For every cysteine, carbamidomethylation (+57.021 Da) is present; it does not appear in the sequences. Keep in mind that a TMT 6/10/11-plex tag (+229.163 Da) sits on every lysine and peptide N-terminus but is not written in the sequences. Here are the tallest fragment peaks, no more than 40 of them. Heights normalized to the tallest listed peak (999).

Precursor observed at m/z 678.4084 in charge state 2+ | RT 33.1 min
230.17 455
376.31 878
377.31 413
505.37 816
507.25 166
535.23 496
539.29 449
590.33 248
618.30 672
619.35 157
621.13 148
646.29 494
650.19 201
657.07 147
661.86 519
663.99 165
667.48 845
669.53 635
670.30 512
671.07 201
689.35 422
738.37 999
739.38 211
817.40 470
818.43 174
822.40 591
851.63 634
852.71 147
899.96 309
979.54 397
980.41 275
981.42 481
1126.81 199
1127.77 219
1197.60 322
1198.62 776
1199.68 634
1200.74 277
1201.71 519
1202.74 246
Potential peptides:
  FQIAQYK (confidence 99%)
Modified residues: only the fixed ones
Molecular formula: C59[13C]8H104N12[15N]2O15
Calculated monoisotopic mass: 1354.8015 Da
Precursor mass error: +0.6 ppm
Share of listed intensity explained: 48%
Protein: Thymidine kinase, cytosolic (TK1, P04183)
Protein's organism: Homo sapiens
Precursor neutral mass: 1354.802 Da
Order not shown by the fragments: none
Peak identities:
738.37 → y4
376.31 → y1
667.48 → y3
505.37 → b2
618.30 → b3
669.53 → parent-H2O++
851.63 → y5
817.40 → b5
539.29 → y2
689.35 → b4
979.54 → y6
590.33 → a3
739.38 → y4 isotope
818.43 → b5 isotope
619.35 → b3 isotope
852.71 → y5 isotope

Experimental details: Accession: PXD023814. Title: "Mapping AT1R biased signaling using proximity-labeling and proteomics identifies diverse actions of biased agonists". The sample comes from Homo sapiens. Conditions of this sample: material: cells (streptavidin-enriched proximity-labeled proteins); genotype: doxycycline-inducible AT1R-APEX overexpression; extract: biotin-streptavidin enrichment; method: TMT multiplexed labeling, Orbitrap. For digestion, trypsin was used. Tandem mass spectra were obtained by CID. The fragment scans are low resolution (about ±0.5 m/z).